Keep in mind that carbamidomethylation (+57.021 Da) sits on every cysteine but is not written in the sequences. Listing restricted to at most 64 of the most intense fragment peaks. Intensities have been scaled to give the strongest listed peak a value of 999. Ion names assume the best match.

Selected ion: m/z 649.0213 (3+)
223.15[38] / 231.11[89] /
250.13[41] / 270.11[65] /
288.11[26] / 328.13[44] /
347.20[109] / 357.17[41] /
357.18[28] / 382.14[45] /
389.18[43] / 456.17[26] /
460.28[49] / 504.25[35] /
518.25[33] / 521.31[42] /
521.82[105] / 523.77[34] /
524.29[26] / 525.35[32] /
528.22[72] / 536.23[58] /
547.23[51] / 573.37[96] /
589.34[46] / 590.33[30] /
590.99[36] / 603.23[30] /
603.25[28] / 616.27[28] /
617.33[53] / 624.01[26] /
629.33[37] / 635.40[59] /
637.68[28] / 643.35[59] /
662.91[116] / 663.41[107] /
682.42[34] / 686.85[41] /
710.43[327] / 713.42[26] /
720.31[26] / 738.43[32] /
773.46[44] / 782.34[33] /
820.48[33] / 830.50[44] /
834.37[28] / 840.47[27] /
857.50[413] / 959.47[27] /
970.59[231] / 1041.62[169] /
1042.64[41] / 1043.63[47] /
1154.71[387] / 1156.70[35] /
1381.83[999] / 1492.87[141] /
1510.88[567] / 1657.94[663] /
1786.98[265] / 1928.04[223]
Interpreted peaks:
347.20 → y3 +ATR
460.28 → y4 +L
573.37 → y5 +L
710.43 → y6 +H
857.50 → y7 +F
970.59 → y8 +L
1041.62 → y9 +A
521.31 → y9²⁺
1154.71 → y10 +I
662.91 → y12²⁺ +GI
1381.83 → y13 +G
1510.88 → y14 +E
1657.94 → y15 +F
1786.98 → y16 +E
686.85 → b13²⁺
840.47 → y7-NH3
682.42 → y13-H2O²⁺
1492.87 → y14-H2O
820.48 → y15-H2O²⁺
270.11 → b3-H2O
643.35 → precursor-NH3³⁺
Match: GTEFEGGIIALFHLLATR
P(correct): 0.99
Next best: nothing close
Molecular formula: C90H141N23O25 | Intensity explained: 71% | Cleavages seen: 13 of 17 | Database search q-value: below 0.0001 | Measured neutral mass: 1944.042 Da

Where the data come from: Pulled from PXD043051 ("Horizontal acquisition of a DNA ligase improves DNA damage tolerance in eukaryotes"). The sample comes from Adineta vaga. The sample: material: whole animal soluble protein extract. Proteins were digested with trypsin. Spectra from timsTOF Pro.